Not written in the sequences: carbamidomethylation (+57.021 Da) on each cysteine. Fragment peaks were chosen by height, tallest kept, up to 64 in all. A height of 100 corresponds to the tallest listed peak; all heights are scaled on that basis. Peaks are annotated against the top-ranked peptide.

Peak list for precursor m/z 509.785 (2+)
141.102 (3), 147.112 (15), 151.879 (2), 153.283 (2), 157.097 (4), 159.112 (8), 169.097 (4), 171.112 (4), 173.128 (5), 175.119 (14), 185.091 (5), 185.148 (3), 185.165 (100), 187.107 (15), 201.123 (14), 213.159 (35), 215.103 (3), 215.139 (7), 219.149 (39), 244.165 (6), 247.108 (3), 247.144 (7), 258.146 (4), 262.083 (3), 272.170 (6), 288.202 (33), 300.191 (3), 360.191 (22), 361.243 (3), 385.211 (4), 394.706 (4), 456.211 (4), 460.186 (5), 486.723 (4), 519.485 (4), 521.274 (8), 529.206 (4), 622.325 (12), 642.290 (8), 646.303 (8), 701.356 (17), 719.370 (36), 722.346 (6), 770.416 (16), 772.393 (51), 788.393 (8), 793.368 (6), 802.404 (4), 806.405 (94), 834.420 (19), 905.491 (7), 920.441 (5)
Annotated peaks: 147.112 y1 +K | 361.243 y3 +TL | 521.274 y4 +C | 622.325 y5 +T | 719.370 y6 +P | 360.191 y6(2+) | 806.405 y7 +S | 213.159 b2 +LV | 300.191 b3 +S | 701.356 y6-H2O | 788.393 y7-H2O | 394.706 y7-H2O(2+) | 185.165 a2 | 157.097 int(SP-CO) | 159.112 int(VS-CO) | 169.097 int(VS-H2O) | 185.091 int(SP) | 187.107 int(VS) | 215.139 int(TL) | 262.083 int(TC) | 460.186 int(PTCT)
Candidate peptides:
  LVSPTCTLK [99%]
Elemental formula: C44H79N11O14S | Monoisotopic mass: 1017.5529 Da | Bonds covered: 6 of 8 | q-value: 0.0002 | From protein: Alpha/beta hydrolase (B9G79_07130, A0A1Z3N7A8) | Location: 206-214 | Protein's organism: Bdellovibrio bacteriovorus | Measured neutral mass: 1017.555 Da

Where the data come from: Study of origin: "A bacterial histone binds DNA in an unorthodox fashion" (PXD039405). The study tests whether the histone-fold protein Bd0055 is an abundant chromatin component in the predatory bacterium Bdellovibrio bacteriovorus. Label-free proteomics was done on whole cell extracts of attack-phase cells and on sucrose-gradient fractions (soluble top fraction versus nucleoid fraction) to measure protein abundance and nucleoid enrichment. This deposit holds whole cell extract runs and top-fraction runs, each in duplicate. Recorded for this sample: organism: Bdellovibrio bacteriovorus; material: cells; extract: whole cell extract; method: Q Exactive, HCD, 120 min gradient. The proteins had been digested by trypsin. Fragmentation | HCD.